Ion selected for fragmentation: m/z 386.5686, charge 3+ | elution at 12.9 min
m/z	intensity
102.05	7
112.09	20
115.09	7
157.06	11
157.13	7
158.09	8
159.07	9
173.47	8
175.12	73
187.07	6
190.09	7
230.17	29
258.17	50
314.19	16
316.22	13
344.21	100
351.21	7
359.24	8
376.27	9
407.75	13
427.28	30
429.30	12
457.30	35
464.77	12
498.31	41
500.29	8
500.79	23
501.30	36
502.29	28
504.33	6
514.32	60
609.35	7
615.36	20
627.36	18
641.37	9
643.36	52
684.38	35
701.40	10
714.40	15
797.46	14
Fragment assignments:
y1: 175.12
y4^2: 258.17
y6: 701.40
y6^2: 351.21
y7^2: 407.75
b1: 344.21
b2: 457.30
b3: 514.32
b4: 643.36
b5: 714.40
y1-NH3: 158.09
y2-NH3: 314.19
y3-NH3: 427.28
y4-NH3: 498.31
y5-NH3: 627.36
y6-NH3: 684.38
y7-NH3: 797.46
a1: 316.22
a2: 429.30
a4: 615.36
int(GE): 187.07
imm. E: 102.05
imm. R-NH3: 112.09
whole tag: 230.17
Likeliest peptide: (+229.16)-NLGEALRR [99%]
Calculated mass: 1156.6879 Da
Cleavages seen: 6 of 7
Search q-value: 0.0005
Protein's organism: Chaetomium thermophilum
Observed mass: 1156.684 Da

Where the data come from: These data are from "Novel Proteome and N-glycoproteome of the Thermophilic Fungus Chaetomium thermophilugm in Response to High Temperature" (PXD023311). The sample under study is from Thermochaetoides thermophila. Sample details: strain: CGMCC 3.17990; material: mycelium; medium: CCM medium; time: 3 days growth; temperature: 30, 50 and 55 °C mixed in one TMT set; fraction: 5. Digest: trypsin. Precursors were fragmented using HCD; instrument: Q Exactive Plus.